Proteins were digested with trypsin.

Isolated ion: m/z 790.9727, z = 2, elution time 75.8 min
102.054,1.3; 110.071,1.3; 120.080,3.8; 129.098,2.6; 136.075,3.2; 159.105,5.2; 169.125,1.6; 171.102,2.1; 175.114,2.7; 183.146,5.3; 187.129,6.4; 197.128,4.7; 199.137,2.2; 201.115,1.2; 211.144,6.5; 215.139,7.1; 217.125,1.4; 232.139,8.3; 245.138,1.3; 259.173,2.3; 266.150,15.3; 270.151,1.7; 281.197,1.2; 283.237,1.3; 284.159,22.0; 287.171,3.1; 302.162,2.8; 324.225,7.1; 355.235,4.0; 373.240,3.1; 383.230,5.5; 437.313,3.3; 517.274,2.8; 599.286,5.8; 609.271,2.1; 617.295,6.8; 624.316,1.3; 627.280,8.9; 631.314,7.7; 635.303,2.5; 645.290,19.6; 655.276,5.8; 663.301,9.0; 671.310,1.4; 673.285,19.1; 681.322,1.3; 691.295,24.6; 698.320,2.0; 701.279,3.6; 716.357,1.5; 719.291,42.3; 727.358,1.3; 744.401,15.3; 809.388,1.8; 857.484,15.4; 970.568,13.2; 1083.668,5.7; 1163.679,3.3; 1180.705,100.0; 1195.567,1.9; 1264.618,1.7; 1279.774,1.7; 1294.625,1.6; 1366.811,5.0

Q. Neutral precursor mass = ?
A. 1579.931 Da, found by subtracting 1.00728 from the m/z and multiplying the difference by 2.

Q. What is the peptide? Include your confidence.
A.
* LTSVPLLILNGIDGR: 0.99

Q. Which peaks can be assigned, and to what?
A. b2-18 = 197.128; PL internal = 211.144; b2 = 215.139; y2 = 232.139; b3-18 = 284.159; b4-18 = 383.230; PLLI internal = 437.313; y5 = 517.274; y6 = 631.314; y7 = 744.401; y8 = 857.484; y9 = 970.568; y11-17 = 1163.679; y11 = 1180.705; y12 = 1279.774; y13 = 1366.811

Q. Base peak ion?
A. The peak at m/z 1180.705 belongs to y11, i.e. the last 11 residues (PLLILNGIDGR), charge 1+.

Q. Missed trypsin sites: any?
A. Zero missed sites.